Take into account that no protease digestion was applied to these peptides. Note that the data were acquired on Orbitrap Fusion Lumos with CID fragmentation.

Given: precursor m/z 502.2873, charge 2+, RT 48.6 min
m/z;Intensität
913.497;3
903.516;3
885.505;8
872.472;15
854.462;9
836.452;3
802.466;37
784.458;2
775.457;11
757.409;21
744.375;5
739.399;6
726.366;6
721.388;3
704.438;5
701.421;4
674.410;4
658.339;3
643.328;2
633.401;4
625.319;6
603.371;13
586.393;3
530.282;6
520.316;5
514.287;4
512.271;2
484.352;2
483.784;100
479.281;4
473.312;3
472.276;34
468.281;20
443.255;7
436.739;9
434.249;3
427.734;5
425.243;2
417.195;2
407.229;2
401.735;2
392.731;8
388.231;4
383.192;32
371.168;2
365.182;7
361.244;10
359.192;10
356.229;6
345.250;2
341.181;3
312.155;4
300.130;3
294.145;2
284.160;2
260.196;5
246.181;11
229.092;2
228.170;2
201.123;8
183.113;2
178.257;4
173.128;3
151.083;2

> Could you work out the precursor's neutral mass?
1002.560 Da, which is the difference m/z − 1.00728 multiplied by 2.

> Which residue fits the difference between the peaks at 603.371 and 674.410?
Observed 71.039, residue mass 71.037, matched to alanine (A).

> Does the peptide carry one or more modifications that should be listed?
No, none.

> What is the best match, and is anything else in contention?
EVTAIETKL
Assignment confidence: secure

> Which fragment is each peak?
y2 = 260.196; y3 = 361.244; y5 = 603.371; y6 = 674.410; y7 = 775.457; y7²⁺ = 388.231; b5 = 514.287; b6 = 643.328; b7 = 744.375; b8 = 872.472; b8²⁺ = 436.739; y4-H2O = 472.276; b3-H2O = 312.155; b4-H2O = 383.192; b6-H2O = 625.319; b7-H2O = 726.366; b8-H2O = 854.462; b8-H2O²⁺ = 427.734; a2 = 201.123; ETK-H2O internal = 341.181; ETK internal = 359.192
Probable co-eluting peptide: VTTDIQVKV (2+), giving y2 = 246.181; y3 = 345.250; b4 = 417.195; b5 = 530.282; y5 = 586.393; b6 = 658.339; y6 = 701.421; b7 = 757.409; y7 = 802.466; b8 = 885.505; y8 = 903.516